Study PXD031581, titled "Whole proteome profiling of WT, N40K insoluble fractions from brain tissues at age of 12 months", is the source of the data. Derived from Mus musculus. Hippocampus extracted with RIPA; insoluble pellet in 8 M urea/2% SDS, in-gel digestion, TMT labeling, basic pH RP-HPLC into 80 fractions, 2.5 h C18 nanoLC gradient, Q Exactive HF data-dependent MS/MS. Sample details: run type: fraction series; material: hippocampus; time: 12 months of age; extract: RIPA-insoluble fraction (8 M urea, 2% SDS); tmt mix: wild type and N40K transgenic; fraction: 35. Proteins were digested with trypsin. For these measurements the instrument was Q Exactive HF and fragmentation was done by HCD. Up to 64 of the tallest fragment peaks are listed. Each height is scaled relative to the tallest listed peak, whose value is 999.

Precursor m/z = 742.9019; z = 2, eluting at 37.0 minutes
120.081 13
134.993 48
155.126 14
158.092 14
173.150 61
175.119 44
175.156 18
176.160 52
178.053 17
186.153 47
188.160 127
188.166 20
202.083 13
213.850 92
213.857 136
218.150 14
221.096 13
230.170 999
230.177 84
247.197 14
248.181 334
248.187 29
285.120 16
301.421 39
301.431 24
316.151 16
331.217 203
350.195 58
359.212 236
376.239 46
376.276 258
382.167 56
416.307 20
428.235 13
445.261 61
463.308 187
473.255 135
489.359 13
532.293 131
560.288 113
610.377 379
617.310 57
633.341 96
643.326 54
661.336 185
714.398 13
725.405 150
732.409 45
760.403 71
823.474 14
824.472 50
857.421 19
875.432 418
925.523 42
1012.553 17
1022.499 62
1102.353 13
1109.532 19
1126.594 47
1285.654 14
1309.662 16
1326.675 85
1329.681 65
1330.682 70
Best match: [TMT6plex]-ENSTVDFSK[TMT6plex] (99%)
Mods: a TMT 6/10/11-plex tag on the N-terminus and a TMT 6/10/11-plex tag on K9; Error: -2.1 ppm; Share of listed intensity explained: 69%; Cleavages seen: 8 of 8; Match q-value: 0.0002; Observed mass: 1483.789 Da; Order taken from the database: none
Interpreted peaks: Imm-F 120.08 | internal NS 202.08 | whole tag 230.17 | internal TVD 316.15 | a1 331.22 | b1 359.21 | y1 376.28 | a2 445.26 | y2 463.31 | b2 473.26 | a3 532.29 | b3 560.29 | y3 610.38 | a4 633.34 | b4-H2O 643.33 | b4 661.34 | y4 725.41 | a5 732.41 | b5 760.40 | y5 824.47 | b6-H2O 857.42 | b6 875.43 | y6 925.52 | y7 1012.55 | b7 1022.50 | b8 1109.53 | y8 1126.59